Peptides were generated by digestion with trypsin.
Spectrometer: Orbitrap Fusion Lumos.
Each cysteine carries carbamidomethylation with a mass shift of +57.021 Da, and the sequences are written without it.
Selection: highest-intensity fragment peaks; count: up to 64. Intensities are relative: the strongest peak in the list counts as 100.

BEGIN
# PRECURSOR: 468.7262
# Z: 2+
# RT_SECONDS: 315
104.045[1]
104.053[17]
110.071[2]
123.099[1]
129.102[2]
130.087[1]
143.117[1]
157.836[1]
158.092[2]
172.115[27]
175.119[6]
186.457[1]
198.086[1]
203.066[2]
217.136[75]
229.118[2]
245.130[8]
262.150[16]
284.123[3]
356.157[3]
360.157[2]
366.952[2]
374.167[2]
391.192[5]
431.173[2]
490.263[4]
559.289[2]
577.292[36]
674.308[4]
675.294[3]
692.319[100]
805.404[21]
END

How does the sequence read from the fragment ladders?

The uncharged mass of the precursor at m/z 468.7262 (2+) is 935.438 Da.

y series | from C-terminus | start H2O + H+ (19.018):
y1 175.119: +156.101 = R
y2 262.150: +87.031 = S
y3 391.192: +129.042 = E
y4 490.263: +99.071 = V
y5 577.292: +87.029 = S
y6 692.319: +115.027 = D
y7 805.404: +113.085 = L/I
The last y ion falls 131.04 short of MH+, which corresponds to M

Beginning at a proton (1.007), read the b ions from the N-terminus:
b2 245.130: +244.123 = a gap consistent with F + P, or L/I + M
b3 360.157: +115.027 = D
b? 675.294: +315.137 = a gap consistent with E + W
From the last b ion up to MH+ less water: 243.14 = a gap consistent with D + K, or R + S

The peptide MIDSVESR is the match, with a theoretical mass of 935.438 Da. Telling L from I takes more than these masses.

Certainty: almost certain, 99%
Peak identities: 175.119 y1, 262.150 y2, 391.192 y3, 490.263 y4, 577.292 y5, 692.319 y6, 805.404 y7, 245.130 b2, 360.157 b3, 675.294 b6, 158.092 y1-NH3, 374.167 y3-NH3, 674.308 y6-H2O, 217.136 a2, 203.066 int(DS), 229.118 int(ID), 431.173 int(DSVE), 104.053 immonium M